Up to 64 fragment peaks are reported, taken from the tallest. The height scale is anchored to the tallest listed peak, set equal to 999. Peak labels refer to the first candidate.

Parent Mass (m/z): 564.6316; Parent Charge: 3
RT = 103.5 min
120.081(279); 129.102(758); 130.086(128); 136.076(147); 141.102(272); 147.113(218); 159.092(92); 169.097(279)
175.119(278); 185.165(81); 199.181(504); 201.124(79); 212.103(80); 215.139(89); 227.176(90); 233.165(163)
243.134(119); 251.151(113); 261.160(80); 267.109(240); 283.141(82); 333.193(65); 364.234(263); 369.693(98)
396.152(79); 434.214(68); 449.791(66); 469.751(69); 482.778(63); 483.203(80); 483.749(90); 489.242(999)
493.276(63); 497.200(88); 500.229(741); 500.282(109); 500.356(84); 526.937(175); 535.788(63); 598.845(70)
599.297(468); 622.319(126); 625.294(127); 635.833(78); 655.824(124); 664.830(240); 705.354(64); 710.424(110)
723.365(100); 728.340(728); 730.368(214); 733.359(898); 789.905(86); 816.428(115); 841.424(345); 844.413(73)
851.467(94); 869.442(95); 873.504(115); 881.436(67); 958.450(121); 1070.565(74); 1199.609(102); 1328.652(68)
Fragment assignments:
ion	m/z
y1	175.12
y3	500.23
y4	599.30
y5	728.34
y6	841.42
y8	1070.57
y8++	535.79
y9	1199.61
y10	1328.65
y10++	664.83
y11++	733.36
y11+++	489.24
y12++	789.91
y12+++	526.94
b2	227.18
b3	364.23
b4	493.28
b5	622.32
b6	723.37
b7	851.47
b8++	482.78
y3-NH3	483.20
y10-H2O++	655.82
b6-H2O	705.35
a2	199.18
internal IE-CO	215.14
internal IE	243.13
internal IH	251.15
internal HE	267.11
internal HEE	396.15
internal HEET	497.20
Leading candidate: IIHEETKIEVPC[Nethylmaleimide]R [99%]
Molecular formula: C74H122N20O23S
Calculated mass: 1690.8712 Da
Precursor mass error: +1.0 ppm
Explained intensity: 62%
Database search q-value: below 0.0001
Measured neutral mass: 1690.873 Da
Residues whose order the peaks leave open: P11-C12

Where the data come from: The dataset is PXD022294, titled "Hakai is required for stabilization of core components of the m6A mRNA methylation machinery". The sample was obtained from Drosophila melanogaster. Recorded for this sample: strain: S2R+; material: cells; genotype: control knockdown (lacZ dsRNA). Protease for the digest: trypsin. Instrument: Q Exactive Plus (fragmentation by HCD).